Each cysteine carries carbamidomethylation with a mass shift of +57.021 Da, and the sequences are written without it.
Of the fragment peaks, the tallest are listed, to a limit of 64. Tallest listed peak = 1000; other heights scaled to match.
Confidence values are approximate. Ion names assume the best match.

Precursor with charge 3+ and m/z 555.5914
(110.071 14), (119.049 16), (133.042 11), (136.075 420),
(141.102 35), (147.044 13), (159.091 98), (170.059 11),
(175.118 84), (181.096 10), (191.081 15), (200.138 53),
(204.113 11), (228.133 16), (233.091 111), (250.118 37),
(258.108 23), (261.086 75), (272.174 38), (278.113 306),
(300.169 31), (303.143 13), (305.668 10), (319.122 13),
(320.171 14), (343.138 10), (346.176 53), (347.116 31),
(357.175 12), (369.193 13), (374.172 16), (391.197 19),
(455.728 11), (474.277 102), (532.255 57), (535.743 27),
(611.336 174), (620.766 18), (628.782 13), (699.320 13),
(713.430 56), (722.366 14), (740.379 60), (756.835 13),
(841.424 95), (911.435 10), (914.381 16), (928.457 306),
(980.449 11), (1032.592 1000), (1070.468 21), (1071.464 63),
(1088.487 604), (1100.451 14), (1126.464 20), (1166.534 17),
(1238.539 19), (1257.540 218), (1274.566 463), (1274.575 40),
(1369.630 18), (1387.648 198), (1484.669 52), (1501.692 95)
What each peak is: immonium H = 110.07, immonium C(cam) = 133.04, immonium Y = 136.08, immonium W = 159.09, y1 = 175.12, NI-CO internal = 200.14, NI internal = 228.13, a2 = 250.12, b2-NH3 = 261.09, IW-CO internal = 272.17, b2 = 278.11, IW internal = 300.17, WC-CO internal = 319.12, WC internal = 347.12, b3-NH3 = 374.17, b3 = 391.20, y8-H2O++ = 455.73, y4 = 474.28, y9-H2O++ = 535.74, y5 = 611.34, y10-H2O++ = 628.78, y6-H2O = 722.37, y6 = 740.38, y7 = 841.42, y8-NH3 = 911.44, y8 = 928.46, y9-H2O = 1070.47, y9-NH3 = 1071.46, y9 = 1088.49, y10-NH3 = 1257.54, y10 = 1274.57, y11-H2O = 1369.63, y11 = 1387.65, y12-NH3 = 1484.67, y12 = 1501.69
Peptide call: YNIWCSTEHGNKR, confident
Mods: only the fixed ones
Elemental formula: C71H105N23O22S
Calculated mass: 1663.7525 Da
Precursor error: -0.1 ppm
Bond coverage: 10 of 12
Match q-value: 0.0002
Precursor neutral mass: 1663.752 Da
Order not shown by the fragments: G10-K12

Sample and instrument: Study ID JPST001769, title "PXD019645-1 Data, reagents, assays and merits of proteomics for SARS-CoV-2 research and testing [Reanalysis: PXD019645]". Enzymatic digestion was performed using trypsin. These spectra were measured on Orbitrap Fusion Lumos.